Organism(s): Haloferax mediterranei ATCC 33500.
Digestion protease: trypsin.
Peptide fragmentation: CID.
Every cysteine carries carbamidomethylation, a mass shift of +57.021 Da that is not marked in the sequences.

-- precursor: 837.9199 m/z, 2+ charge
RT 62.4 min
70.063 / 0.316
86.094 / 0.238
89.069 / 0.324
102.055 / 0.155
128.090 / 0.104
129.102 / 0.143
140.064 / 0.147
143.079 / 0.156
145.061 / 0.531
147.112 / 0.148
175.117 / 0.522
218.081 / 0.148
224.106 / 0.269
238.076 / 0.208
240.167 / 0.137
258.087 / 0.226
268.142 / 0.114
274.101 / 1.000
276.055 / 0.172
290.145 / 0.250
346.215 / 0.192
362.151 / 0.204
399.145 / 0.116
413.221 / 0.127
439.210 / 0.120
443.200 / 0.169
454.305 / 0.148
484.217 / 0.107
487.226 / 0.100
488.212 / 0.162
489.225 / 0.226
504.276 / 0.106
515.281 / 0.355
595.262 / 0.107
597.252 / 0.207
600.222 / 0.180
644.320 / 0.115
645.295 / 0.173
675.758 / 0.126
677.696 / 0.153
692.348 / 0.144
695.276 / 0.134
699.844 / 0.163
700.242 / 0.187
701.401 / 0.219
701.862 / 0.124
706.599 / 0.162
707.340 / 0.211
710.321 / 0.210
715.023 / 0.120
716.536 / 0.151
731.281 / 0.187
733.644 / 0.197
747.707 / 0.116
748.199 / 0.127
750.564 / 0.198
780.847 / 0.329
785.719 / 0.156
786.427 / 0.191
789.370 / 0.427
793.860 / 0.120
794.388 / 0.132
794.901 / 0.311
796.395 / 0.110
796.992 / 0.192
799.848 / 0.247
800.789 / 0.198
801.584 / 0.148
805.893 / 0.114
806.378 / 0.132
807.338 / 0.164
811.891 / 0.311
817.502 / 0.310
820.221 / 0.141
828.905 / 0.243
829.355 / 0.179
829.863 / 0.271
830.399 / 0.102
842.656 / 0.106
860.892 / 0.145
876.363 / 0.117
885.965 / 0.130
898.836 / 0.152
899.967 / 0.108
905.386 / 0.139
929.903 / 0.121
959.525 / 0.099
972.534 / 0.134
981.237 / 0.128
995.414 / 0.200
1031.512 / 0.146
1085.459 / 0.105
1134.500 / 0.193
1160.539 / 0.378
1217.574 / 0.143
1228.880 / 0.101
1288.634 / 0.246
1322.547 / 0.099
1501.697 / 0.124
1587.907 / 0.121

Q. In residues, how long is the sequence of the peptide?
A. Residue count: 14.

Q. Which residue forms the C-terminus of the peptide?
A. R = arginine.

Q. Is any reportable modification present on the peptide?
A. The answer is no.

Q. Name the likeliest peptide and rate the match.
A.
1. SGELKEELQELEDR (confident)

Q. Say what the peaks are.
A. 175.117 -> y1, 290.145 -> y2, 789.370 -> y6, 1031.512 -> y8, 1160.539 -> y9, 1288.634 -> y10, 794.388 -> y13^2, 145.061 -> b2, 274.101 -> b3, 515.281 -> b5, 644.320 -> b6, 692.348 -> y11-H2O^2, 828.905 -> precursor-H2O^2, 86.094 -> L/I immonium, 102.055 -> E immonium

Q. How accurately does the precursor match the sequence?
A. The error is +8.6 ppm, given a calculated m/z of 837.9127.

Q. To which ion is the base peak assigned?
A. The ion observed at m/z 274.101 is b3. It represents the first 3 residues (SGE), charge 1+.

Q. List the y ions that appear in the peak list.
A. y1, y2, y6, y8, y9, y10 and y13.